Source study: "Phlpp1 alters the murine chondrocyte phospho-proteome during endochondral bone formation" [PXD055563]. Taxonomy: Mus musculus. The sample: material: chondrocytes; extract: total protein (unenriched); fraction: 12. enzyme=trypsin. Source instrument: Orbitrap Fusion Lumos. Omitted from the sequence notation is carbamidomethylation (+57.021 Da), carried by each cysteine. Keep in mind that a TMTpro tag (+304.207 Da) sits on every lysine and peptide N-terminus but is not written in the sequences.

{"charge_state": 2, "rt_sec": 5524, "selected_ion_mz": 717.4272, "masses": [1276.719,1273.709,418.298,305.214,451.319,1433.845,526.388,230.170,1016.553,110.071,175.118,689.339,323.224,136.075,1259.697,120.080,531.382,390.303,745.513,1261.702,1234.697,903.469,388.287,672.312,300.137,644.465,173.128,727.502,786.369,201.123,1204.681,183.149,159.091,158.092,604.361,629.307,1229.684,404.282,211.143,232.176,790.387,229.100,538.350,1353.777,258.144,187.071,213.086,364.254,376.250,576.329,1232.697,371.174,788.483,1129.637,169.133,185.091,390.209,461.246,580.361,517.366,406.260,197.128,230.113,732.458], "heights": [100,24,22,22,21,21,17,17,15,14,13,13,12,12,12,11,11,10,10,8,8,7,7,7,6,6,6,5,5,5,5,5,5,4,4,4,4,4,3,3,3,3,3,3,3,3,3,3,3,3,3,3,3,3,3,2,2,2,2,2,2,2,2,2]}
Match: ILLTPMAAGSR 99%
Modified residues: only the fixed ones
Formula: C57[13C]7H113N15[15N]2O17S
Monoisotopic mass: 1432.8397 Da
Precursor mass error: +0.1 ppm
Matched intensity: 33%
Backbone bonds with an ion: 7 of 10
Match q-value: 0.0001
Labelled peaks: 158.092 is y1-NH3, 175.118 is y1, 300.137 is internal PMA, 305.214 is cleaved tag, 371.174 is internal PMAA, 390.209 is y4, 390.303 is a1, 418.298 is b1, 461.246 is y5, 531.382 is b2, 644.465 is b3, 672.312 is y7-NH3, 689.339 is y7, 727.502 is b4-H2O, 745.513 is b4, 790.387 is y8, 903.469 is y9, 1016.553 is y10, 1433.845 is parent